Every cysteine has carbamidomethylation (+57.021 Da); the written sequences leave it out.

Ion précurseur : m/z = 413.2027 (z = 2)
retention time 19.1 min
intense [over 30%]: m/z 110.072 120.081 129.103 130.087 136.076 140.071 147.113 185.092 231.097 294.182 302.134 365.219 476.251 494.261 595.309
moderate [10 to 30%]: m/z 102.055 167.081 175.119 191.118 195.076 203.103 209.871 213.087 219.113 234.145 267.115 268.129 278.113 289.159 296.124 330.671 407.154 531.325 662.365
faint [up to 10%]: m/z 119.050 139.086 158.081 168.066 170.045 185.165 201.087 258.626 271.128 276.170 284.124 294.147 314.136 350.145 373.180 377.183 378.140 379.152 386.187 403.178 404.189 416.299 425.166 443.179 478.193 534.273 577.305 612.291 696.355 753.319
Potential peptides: {"ETTEAFK": 0.99}
Mods: none
Molecular formula: C36H56N8O14
Calculated mass: 824.3916 Da
Precursor mass error: -0.9 ppm
Share of listed intensity explained: 58%
Bonds covered: 6 of 6
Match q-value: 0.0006
Order not shown by the fragments: none
Fragment assignments: 102.055 a1; 120.081 imm. F; 129.103 y1-H2O; 130.087 y1-NH3; 147.113 y1; 191.118 internal AF-CO; 201.087 internal EA; 203.103 a2; 213.087 b2-H2O; 219.113 internal AF; 231.097 b2; 276.170 y2-H2O; 284.124 internal TEA-H2O; 294.182 y2; 302.134 internal TEA; 314.136 b3-H2O; 365.219 y3; 443.179 b4-H2O; 476.251 y4-H2O; 494.261 y4; 577.305 y5-H2O; 595.309 y5; 696.355 y6

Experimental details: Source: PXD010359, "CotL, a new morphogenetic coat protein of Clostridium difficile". Sampled organism(s): Clostridioides difficile 630. Conditions of this sample: strain: 630; material: spores; extract: total spore proteins, urea 8 M. Protease for the digest: trypsin. Instrument and fragmentation method: Q Exactive HF, HCD.